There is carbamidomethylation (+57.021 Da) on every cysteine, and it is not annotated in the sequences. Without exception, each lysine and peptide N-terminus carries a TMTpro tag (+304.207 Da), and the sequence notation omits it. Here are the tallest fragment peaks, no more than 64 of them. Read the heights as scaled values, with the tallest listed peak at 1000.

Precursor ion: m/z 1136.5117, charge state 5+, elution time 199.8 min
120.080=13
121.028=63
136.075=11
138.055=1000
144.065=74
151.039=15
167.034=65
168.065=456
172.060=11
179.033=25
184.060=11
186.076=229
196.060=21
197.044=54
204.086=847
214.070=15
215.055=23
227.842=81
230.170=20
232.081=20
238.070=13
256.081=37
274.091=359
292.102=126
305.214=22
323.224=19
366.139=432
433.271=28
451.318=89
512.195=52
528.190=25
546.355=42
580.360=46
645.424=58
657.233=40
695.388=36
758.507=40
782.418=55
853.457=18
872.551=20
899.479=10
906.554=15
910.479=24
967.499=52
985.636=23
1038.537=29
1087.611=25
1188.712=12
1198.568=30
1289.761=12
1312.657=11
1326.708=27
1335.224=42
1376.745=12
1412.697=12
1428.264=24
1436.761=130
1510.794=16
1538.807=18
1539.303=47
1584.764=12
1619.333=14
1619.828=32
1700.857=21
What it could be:
- QLVLN(+3007.06)LTGNTLCAGGASDEK isolated at M+2	90%
Mods: an N-glycan of composition HexNAc5Hex6Fuc1NeuAc3 on N5; Molecular formula: C216[13C]14H381N35[15N]4O121S; Calculated mass: 5675.4931 Da; Share of listed intensity explained: 85%; Bond coverage: 16 of 19; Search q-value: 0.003; Protein match: Podocalyxin (PODXL, O00592); Species: Homo sapiens; Residues the ladder does not order: T7-N9, T10-L11
Fragment assignments:
120.080=13 (unknown)
121.028=63 (unknown)
136.075=11 (unknown)
138.055=1000 (ox HexNAc fragment)
144.065=74 (ox HexNAc fragment)
151.039=15 (unknown)
167.034=65 (unknown)
168.065=456 (ox HexNAc-2H2O)
172.060=11 (unknown)
179.033=25 (unknown)
184.060=11 (unknown)
186.076=229 (ox HexNAc-H2O)
196.060=21 (unknown)
197.044=54 (unknown)
204.086=847 (ox HexNAc)
214.070=15 (unknown)
215.055=23 (unknown)
227.842=81 (unknown)
230.170=20 (unknown)
232.081=20 (unknown)
238.070=13 (unknown)
256.081=37 (unknown)
274.091=359 (ox NeuAc-H2O)
292.102=126 (ox NeuAc)
305.214=22 (whole tag)
323.224=19 (unknown)
366.139=432 (ox HexHexNAc)
433.271=28 (b1)
451.318=89 (y1)
512.195=52 (ox HexHexNAcFuc)
528.190=25 (ox Hex2HexNAc)
546.355=42 (b2)
580.360=46 (y2)
645.424=58 (b3)
657.233=40 (ox HexHexNAcNeuAc)
695.388=36 (y3)
758.507=40 (b4)
782.418=55 (y4)
853.457=18 (y5)
872.551=20 (b5)
899.479=10 (unknown)
906.554=15 (unknown)
910.479=24 (y6)
967.499=52 (y7)
985.636=23 (b6)
1038.537=29 (y8)
1087.611=25 (unknown)
1188.712=12 (unknown)
1198.568=30 (y9)
1289.761=12 (unknown)
1312.657=11 (unknown)
1326.708=27 (unknown)
1335.224=42 (Y0(2+))
1376.745=12 (unknown)
1412.697=12 (y11)
1428.264=24 (unknown)
1436.761=130 (Y1(2+))
1510.794=16 (unknown)
1538.807=18 (unknown)
1539.303=47 (unknown)
1584.764=12 (unknown)
1619.333=14 (Y3(2+))
1619.828=32 (Y3(2+) M+1)
1700.857=21 (unknown)

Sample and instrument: Species sampled: Homo sapiens. Experimental condition: method: TMTpro 18-plex, Orbitrap HCD MS2. Digest: trypsin. Dissociation method: HCD.